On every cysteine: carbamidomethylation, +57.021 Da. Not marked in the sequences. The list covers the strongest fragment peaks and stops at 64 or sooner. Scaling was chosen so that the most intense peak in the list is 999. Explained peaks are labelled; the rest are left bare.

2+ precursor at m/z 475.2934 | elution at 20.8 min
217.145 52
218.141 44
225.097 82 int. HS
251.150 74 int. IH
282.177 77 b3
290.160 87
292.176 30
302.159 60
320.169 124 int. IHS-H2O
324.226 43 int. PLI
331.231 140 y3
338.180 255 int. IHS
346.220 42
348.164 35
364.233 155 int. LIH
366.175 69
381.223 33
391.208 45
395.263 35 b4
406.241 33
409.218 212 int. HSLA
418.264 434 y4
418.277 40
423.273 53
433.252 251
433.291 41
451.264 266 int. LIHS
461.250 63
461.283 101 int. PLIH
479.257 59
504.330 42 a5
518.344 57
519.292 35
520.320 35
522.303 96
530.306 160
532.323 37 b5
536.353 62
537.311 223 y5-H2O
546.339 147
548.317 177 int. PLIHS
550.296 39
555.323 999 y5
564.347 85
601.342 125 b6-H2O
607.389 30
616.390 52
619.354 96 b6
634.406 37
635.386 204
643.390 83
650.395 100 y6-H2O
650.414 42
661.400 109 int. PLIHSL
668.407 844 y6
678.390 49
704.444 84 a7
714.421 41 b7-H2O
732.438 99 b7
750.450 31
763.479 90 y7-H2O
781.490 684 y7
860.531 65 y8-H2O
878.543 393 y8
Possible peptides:
1. APLIHSLAK, probability 99%
Modified residues: none; Formula: C44H76N12O11; Error: -3.6 ppm; Matched intensity: 73%; Order taken from the database: A8-K9

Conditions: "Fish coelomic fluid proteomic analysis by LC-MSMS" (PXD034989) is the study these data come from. The digestion used trypsin. MS used: timsTOF Pro.